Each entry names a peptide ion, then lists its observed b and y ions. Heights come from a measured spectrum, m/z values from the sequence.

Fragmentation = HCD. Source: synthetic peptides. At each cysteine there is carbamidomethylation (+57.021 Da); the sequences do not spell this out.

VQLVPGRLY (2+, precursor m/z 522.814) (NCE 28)
* 182.081 / 3 = y(1)
* 228.134 / 52 = b(2)
* 295.165 / 1 = y(2)
* 303.174 / 4 = y(5)(2+)
* 341.218 / 46 = b(3)
* 440.287 / 8 = b(4)
* 473.279 / 2 = y(8)(2+)
* 508.288 / 2 = y(4)
* 605.341 / 100 = y(5)
* 704.409 / 28 = y(6)
* 817.493 / 68 = y(7)

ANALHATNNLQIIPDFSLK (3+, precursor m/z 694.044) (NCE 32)
* 147.113 / 4 = y(1)
* 186.087 / 9 = b(2)
* 257.124 / 6 = b(3)
* 260.197 / 3 = y(2)
* 347.229 / 8 = y(3)
* 353.692 / 11 = y(6)(2+)
* 370.208 / 1 = b(4)
* 397.201 / 2 = b(8)(2+)
* 410.234 / 1 = y(7)(2+)
* 454.223 / 23 = b(9)(2+)
* 494.297 / 21 = y(4)
* 507.267 / 10 = b(5)
* 510.765 / 15 = b(10)(2+)
* 574.794 / 7 = b(11)(2+)
* 578.305 / 11 = b(6)
* 609.324 / 6 = y(5)
* 631.336 / 2 = b(12)(2+)
* 679.352 / 6 = b(7)
* 706.377 / 100 = y(6)
* 793.395 / 10 = b(8)
* 819.461 / 31 = y(7)
* 907.438 / 39 = b(9)
* 932.545 / 26 = y(8)
* 1020.522 / 14 = b(10)
* 1060.604 / 9 = y(9)
* 1148.581 / 10 = b(11)
* 1261.665 / 2 = b(12)

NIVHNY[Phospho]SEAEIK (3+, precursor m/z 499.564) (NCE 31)
* 147.113 / 40 = y(1)
* 228.134 / 13 = b(2)
* 260.197 / 56 = y(2)
* 389.239 / 10 = y(3)
* 460.277 / 38 = y(4)
* 585.745 / 88 = y(9)(2+)
* 589.319 / 26 = y(5)
* 635.279 / 100 = y(10)(2+)
* 676.351 / 29 = y(6)
* 691.821 / 10 = y(11)(2+)
* 908.366 / 2 = b(7)
* 919.381 / 8 = y(7)
* 1033.424 / 39 = y(8)
* 1170.483 / 2 = y(9)

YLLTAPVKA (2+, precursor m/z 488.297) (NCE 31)
* 218.150 / 44 = y(2)
* 277.155 / 86 = b(2)
* 317.218 / 4 = y(3)
* 350.224 / 1 = y(7)(2+)
* 390.239 / 5 = b(3)
* 414.271 / 94 = y(4)
* 485.308 / 38 = y(5)
* 491.286 / 2 = b(4)
* 562.324 / 1 = b(5)
* 586.356 / 49 = y(6)
* 699.440 / 100 = y(7)
* 812.524 / 17 = y(8)

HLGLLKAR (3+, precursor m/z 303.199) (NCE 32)
* 175.119 / 74 = y(1)
* 244.171 / 5 = y(4)(2+)
* 246.156 / 85 = y(2)
* 251.150 / 85 = b(2)
* 308.172 / 79 = b(3)
* 329.224 / 9 = y(6)(2+)
* 374.251 / 100 = y(3)
* 421.256 / 39 = b(4)
* 487.335 / 26 = y(4)
* 657.441 / 11 = y(6)

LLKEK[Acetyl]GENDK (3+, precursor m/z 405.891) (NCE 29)
* 147.113 / 19 = y(1)
* 227.175 / 5 = b(2)
* 262.140 / 11 = y(2)
* 376.183 / 6 = y(3)
* 495.249 / 100 = y(8)(2+)
* 505.225 / 2 = y(4)
* 551.791 / 83 = y(9)(2+)
* 562.247 / 16 = y(5)
* 861.395 / 1 = y(7)
* 989.490 / 1 = y(8)

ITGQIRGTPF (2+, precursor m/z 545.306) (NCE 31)
* 166.086 / 2 = y(1)
* 215.139 / 36 = b(2)
* 263.139 / 88 = y(2)
* 400.219 / 5 = b(4)
* 414.240 / 3 = b(8)(2+)
* 462.767 / 2 = b(9)(2+)
* 488.764 / 6 = y(9)(2+)
* 577.309 / 10 = y(5)
* 669.404 / 4 = b(6)
* 690.393 / 14 = y(6)
* 726.426 / 7 = b(7)
* 818.452 / 6 = y(7)
* 827.473 / 52 = b(8)
* 875.473 / 100 = y(8)
* 976.521 / 57 = y(9)

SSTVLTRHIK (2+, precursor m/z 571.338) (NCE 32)
* 147.113 / 67 = y(1)
* 175.071 / 18 = b(2)
* 260.197 / 27 = y(2)
* 276.119 / 22 = b(3)
* 373.214 / 52 = b(7)(2+)
* 375.187 / 18 = b(4)
* 384.248 / 7 = y(6)(2+)
* 397.256 / 13 = y(3)
* 433.782 / 18 = y(7)(2+)
* 441.743 / 46 = b(8)(2+)
* 484.306 / 62 = y(8)(2+)
* 498.285 / 26 = b(9)(2+)
* 527.822 / 32 = y(9)(2+)
* 654.405 / 58 = y(5)
* 745.420 / 26 = b(7)
* 767.489 / 100 = y(6)
* 866.557 / 43 = y(7)
* 882.479 / 67 = b(8)
* 967.605 / 31 = y(8)
* 995.563 / 31 = b(9)

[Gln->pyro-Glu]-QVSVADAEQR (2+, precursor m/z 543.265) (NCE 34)
* 175.119 / 13 = y(1)
* 211.108 / 4 = b(2)
* 298.140 / 13 = b(3)
* 303.178 / 21 = y(2)
* 397.208 / 13 = b(4)
* 432.220 / 10 = y(3)
* 468.245 / 3 = b(5)
* 503.257 / 41 = y(4)
* 583.272 / 1 = b(6)
* 618.284 / 50 = y(5)
* 689.321 / 100 = y(6)
* 788.390 / 5 = y(7)
* 875.422 / 3 = y(8)